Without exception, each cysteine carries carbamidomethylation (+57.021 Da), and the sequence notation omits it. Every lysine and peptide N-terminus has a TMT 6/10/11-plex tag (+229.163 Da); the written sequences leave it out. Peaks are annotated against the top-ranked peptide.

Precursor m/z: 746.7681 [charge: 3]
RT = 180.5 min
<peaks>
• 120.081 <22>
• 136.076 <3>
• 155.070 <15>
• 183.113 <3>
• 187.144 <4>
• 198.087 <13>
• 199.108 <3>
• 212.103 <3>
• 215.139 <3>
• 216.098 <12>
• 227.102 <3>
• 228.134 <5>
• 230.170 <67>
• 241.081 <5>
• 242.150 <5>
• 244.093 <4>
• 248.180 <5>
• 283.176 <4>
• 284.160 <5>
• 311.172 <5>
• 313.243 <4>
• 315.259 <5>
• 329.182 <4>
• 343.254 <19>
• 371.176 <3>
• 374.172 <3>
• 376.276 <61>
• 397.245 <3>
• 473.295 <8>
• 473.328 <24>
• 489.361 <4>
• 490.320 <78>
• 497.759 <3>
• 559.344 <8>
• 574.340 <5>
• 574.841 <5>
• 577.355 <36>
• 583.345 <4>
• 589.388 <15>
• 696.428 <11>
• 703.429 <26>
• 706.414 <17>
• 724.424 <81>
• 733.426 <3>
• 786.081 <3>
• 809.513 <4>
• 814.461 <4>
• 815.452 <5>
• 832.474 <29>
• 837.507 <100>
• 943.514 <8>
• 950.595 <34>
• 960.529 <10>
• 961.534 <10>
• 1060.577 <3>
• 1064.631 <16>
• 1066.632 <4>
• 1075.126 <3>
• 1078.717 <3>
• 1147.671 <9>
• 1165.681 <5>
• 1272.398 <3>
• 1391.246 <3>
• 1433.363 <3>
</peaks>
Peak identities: 120.081 (F immonium), 187.144 (internal TL-CO), 198.087 (internal NT-H2O), 215.139 (internal TL), 216.098 (internal NT), 228.134 (internal LN), 230.170 (cleaved tag), 242.150 (internal LQ), 244.093 (internal EN), 311.172 (internal LNT-H2O), 315.259 (a1), 329.182 (internal LNT), 343.254 (b1), 376.276 (y1), 473.295 (y2-NH3), 490.320 (b2), 559.344 (b3-H2O), 577.355 (b3), 589.388 (y3), 696.428 (a4), 703.429 (y4), 706.414 (b4-H2O), 724.424 (b4), 809.513 (a5), 814.461 (y5-H2O), 815.452 (y5-NH3), 832.474 (y5), 837.507 (b5), 950.595 (b6), 960.529 (y6), 961.534 (y6 M+1), 1064.631 (b7), 1147.671 (b8-H2O), 1165.681 (b8)
Sequences that fit:
#1 IFSFLLNTLQENVNK (99%)
PTMs: only the fixed ones | Theoretical neutral mass: 2237.2825 Da | Precursor error: -0.0 ppm | Intensity explained: 83% | Backbone bonds with an ion: 13 of 14 | Protein: Exportin-5 (XPO5, Q9HAV4) | Location: 189-203 | Protein's organism: Homo sapiens | Residues whose order the peaks leave open: V13-N14

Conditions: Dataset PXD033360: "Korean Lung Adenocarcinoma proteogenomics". The analysed material came from Homo sapiens. The sample: material: lung tissue; clinical group: never-smoker lung adenocarcinoma without EGFR or ALK alteration; extract: tryptic peptides, high-pH reversed-phase fraction, global proteome; fraction: 16. Proteolysis: trypsin. Acquisition: HCD on Q Exactive.